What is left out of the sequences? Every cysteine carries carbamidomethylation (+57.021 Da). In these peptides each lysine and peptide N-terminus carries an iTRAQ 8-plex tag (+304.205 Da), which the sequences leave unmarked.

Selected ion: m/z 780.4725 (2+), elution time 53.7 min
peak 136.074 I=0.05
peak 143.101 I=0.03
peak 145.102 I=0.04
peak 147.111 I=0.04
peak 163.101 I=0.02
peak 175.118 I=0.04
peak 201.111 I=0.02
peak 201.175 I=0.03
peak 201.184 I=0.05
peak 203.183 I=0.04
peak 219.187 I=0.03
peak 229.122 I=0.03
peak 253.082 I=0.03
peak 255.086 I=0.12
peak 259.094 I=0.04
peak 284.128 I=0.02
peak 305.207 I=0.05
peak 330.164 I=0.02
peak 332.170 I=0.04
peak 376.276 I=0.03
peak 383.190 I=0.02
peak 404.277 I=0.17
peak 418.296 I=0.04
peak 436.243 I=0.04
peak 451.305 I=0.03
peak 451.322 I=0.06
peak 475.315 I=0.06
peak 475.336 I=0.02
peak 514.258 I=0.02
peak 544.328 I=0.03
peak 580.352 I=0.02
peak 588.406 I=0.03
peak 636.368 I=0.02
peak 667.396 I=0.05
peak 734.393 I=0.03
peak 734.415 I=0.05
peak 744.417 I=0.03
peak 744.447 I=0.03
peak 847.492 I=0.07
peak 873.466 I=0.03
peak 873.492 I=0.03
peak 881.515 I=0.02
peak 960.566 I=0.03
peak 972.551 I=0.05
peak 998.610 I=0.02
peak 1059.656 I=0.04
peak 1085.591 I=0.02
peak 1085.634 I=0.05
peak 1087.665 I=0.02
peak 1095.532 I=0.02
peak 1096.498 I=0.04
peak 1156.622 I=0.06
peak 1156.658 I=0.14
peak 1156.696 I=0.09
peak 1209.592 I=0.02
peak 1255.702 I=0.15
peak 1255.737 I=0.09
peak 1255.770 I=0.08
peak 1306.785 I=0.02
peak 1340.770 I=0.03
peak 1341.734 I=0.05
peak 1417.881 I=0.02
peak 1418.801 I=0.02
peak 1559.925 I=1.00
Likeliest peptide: VALVESLAGQIR
Certainty: firm, 99%
Formula: C62[13C]7H122N19[15N]O20
Precursor mass error: -2.9 ppm
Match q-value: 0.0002
Neutral mass: 1558.930 Da
Residues the ladder does not order: S6-L7, G9-I11
Annotation: y1 at 175.118; int. ESL at 330.164; b1 at 404.277; b2 at 475.315; y5 at 544.328; b3 at 588.406; y7 at 744.447; y8 at 873.466; y9 at 972.551; b7-18 at 998.610; y10 at 1085.634; b8 at 1087.665; y11 at 1156.658; b10-17 at 1255.737

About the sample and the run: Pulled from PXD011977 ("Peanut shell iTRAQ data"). In terms of species, the sample is from Arachis hypogaea. Conditions of this sample: run type: fraction series; material: shell; extract: high-pH reversed-phase peptide fraction; itraq channels: mixed treatment conditions. Protease: trypsin. The peptides were measured on TripleTOF 5600.